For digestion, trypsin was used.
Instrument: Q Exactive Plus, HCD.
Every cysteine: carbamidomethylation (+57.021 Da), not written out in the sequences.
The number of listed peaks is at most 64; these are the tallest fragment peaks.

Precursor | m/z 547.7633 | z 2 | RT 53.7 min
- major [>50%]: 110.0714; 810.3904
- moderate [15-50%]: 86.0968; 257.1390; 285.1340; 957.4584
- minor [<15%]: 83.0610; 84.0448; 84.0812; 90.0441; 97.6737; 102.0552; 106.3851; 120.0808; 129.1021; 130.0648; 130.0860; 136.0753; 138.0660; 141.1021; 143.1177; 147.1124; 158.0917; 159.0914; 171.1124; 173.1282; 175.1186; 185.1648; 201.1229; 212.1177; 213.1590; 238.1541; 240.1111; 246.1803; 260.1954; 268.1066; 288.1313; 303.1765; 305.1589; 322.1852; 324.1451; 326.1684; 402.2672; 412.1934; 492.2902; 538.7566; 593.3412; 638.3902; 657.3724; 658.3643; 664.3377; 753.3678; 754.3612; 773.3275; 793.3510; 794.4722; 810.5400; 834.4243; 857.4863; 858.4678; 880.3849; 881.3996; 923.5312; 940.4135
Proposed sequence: HFGCTGIFR
Match confidence: almost certain, 99%
Not ruled out: none found
Error: -0.6 ppm
Matched intensity: 70%
Backbone bonds with an ion: 7 of 8
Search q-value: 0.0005
Measured neutral mass: 1093.512 Da
Order not fixed by the main ion series: G6-I7
Matched peaks: Imm-L/I 86.0968, Imm-H 110.0714, Imm-F 120.0808, internal GI-28 143.1177, y(1)-17 158.0917, internal GI 171.1124, y(1) 175.1186, a(2) 257.1390, b(2) 285.1340, y(2)-17 305.1589, y(2) 322.1852, b(3)-18 324.1451, y(4) 492.2902, prec-18(2+) 538.7566, y(5) 593.3412, y(6) 753.3678, y(7) 810.3904, y(8) 957.4584